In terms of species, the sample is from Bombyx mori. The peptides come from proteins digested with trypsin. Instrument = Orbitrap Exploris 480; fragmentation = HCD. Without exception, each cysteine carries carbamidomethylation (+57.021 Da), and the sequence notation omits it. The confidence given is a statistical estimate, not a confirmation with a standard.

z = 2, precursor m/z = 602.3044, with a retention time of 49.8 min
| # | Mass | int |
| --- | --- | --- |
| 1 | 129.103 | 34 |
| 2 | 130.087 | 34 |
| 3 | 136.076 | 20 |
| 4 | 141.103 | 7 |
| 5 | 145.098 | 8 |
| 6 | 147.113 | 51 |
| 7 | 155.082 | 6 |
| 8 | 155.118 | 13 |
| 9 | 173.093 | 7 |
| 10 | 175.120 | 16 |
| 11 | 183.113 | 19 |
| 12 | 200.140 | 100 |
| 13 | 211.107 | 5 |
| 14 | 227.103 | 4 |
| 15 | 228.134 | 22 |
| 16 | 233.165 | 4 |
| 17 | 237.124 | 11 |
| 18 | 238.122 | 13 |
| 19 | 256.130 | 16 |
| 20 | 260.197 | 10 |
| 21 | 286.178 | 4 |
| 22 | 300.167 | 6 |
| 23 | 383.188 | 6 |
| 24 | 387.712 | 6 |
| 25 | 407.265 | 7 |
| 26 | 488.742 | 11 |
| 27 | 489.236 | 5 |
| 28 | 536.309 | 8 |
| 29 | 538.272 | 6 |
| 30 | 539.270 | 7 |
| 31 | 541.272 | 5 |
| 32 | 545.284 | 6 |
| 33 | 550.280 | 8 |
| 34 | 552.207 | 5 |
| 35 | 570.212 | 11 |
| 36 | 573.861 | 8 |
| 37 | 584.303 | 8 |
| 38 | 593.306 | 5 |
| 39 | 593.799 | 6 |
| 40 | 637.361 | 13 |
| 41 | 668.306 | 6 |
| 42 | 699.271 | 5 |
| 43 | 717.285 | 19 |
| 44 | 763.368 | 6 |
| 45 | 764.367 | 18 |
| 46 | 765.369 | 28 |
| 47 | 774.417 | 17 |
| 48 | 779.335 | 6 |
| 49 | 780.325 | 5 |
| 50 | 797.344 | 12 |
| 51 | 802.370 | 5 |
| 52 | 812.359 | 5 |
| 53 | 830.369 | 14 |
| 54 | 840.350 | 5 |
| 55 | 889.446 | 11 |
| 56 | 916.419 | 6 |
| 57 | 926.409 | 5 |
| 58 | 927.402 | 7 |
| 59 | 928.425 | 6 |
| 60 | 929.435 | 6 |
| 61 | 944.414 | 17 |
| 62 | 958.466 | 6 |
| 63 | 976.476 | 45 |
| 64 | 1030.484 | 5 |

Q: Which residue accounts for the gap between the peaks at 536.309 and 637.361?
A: The observed gap, 101.052, agrees with the residue mass of threonine (T), 101.048.

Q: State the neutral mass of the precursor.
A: That works out to 1202.594 Da: (m/z − 1.00728) × 2.

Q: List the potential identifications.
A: NLSDHTEFIK
Certainty: confident, 99%

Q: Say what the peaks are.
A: 147.113 = y_1 | 260.197 = y_2 | 407.265 = y_3 | 536.309 = y_4 | 637.361 = y_5 | 774.417 = y_6 | 387.712 = y_6^2 | 889.446 = y_7 | 976.476 = y_8 | 488.742 = y_8^2 | 545.284 = y_9^2 | 228.134 = b_2 | 668.306 = b_6 | 797.344 = b_7 | 944.414 = b_8 | 129.103 = y_1-H2O | 130.087 = y_1-NH3 | 958.466 = y_8-H2O | 211.107 = b_2-NH3 | 779.335 = b_7-H2O | 780.325 = b_7-NH3 | 926.409 = b_8-H2O | 200.140 = a_2 | 916.419 = a_8 | 593.306 = precursor-H2O^2